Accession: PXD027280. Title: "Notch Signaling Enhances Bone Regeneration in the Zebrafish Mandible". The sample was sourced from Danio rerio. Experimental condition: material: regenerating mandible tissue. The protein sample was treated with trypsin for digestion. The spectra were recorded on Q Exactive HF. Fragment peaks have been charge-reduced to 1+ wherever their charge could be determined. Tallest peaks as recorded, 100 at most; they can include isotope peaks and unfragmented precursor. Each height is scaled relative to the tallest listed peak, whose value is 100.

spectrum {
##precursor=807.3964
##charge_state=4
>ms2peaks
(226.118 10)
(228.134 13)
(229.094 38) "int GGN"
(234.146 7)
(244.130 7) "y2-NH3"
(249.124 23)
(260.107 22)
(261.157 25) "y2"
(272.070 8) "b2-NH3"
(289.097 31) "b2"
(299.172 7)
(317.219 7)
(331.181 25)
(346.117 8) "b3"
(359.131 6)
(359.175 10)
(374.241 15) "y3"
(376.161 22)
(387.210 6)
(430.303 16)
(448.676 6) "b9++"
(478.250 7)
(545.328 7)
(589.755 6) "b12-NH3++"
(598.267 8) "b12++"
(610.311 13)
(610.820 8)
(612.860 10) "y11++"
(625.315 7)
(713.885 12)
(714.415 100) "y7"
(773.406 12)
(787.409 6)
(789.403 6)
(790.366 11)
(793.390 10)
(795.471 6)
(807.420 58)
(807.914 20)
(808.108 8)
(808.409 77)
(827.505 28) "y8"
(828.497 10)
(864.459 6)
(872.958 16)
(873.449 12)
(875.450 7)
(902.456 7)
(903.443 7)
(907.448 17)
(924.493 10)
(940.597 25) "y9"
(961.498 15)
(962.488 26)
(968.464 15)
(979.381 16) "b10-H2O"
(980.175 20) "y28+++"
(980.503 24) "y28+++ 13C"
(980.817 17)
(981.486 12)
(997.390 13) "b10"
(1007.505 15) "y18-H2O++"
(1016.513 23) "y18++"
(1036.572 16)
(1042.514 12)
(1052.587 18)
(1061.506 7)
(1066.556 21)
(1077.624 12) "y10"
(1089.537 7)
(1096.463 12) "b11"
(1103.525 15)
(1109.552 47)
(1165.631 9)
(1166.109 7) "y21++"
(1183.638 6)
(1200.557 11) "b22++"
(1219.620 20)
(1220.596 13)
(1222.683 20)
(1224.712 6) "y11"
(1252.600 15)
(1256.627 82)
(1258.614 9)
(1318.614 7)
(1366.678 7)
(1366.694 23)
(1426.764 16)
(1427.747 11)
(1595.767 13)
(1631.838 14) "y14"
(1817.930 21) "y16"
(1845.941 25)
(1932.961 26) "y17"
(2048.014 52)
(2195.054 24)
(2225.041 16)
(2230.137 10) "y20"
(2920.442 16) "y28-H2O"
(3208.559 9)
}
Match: C[Carbamidomethyl]QGGNNAGHTVVVDSVEYDFHLLPSGVLNK - confident, 99%
Mods: carbamidomethylation on C1
Precursor mass error: +1.6 ppm
Backbone bonds with an ion: 16 of 29
Protein match: Adenylosuccinate synthetase (adssl, A0A8M1P7Y0)
Organism: Danio rerio
Measured neutral mass: 3225.556 Da